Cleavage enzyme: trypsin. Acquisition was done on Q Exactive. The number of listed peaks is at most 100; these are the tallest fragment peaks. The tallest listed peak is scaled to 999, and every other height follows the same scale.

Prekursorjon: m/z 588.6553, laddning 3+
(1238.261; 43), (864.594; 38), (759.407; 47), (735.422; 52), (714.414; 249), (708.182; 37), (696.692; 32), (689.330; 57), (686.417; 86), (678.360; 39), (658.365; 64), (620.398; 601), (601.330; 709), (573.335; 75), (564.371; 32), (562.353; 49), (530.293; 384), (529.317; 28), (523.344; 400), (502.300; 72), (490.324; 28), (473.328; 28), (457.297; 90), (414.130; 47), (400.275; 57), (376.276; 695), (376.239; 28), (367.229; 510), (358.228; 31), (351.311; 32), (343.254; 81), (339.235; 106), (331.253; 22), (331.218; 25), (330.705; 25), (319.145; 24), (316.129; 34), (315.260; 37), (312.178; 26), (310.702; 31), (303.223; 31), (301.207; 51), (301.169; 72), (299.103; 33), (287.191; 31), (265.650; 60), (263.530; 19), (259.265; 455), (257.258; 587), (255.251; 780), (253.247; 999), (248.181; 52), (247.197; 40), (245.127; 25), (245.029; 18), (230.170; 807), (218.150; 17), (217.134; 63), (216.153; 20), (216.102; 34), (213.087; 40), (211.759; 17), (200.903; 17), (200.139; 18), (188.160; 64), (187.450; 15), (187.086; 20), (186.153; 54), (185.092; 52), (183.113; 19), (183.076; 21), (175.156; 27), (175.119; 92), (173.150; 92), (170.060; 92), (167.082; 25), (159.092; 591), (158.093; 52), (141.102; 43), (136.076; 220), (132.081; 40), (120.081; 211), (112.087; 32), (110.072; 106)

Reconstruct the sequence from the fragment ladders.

Precursor at m/z 588.6553 and 3+, hence neutral mass 1762.944 Da.

y series, reading in from the C-terminus, initial value water plus a proton (19.018):
y1 376.276: +357.258 = K(+229.16)
y2 523.344: +147.068 = F
y3 620.398: +97.054 = P
y4 735.422: +115.024 = D
Whole peptide (MH+) minus the last y ion: 1028.53 = residues left unassigned

b series read N-terminus first; origin at a proton (1.007):
b1 367.229: +366.222 = H with the terminal +229.16
b2 530.293: +163.064 = Y
b3 601.330: +71.037 = A
b4 714.414: +113.084 = L/I

Joining the ladders at b 714.414 and y 735.422: 315.12 = a gap that may be E + W (this step gives no order)

What the steps support is (tmt)-HYAL[gap 315.12]DPFK(tmt); they leave the rest open. L = Leu or Ile.

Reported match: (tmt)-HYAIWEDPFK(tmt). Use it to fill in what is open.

The gap of 315.12 is WE, calculated 315.122.
Peptide mass: 1762.945 Da (calculated).

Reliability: 99%
Identified fragments: 376.276 is y1+; 523.344 is y2+; 620.398 is y3+; 310.702 is y3++; 735.422 is y4+; 367.229 is b1+; 530.293 is b2+; 265.650 is b2++; 601.330 is b3+; 301.169 is b3++; 714.414 is b4+; 339.235 is a1+; 502.300 is a2+; 573.335 is a3+; 686.417 is a4+; 185.092 is int(DP-CO); 213.087 is int(DP); 217.134 is int(PF-CO); 245.127 is int(PF); 316.129 is int(WE); 110.072 is immonium H; 120.081 is immonium F; 136.076 is immonium Y; 159.092 is immonium W; 230.170 is tag ion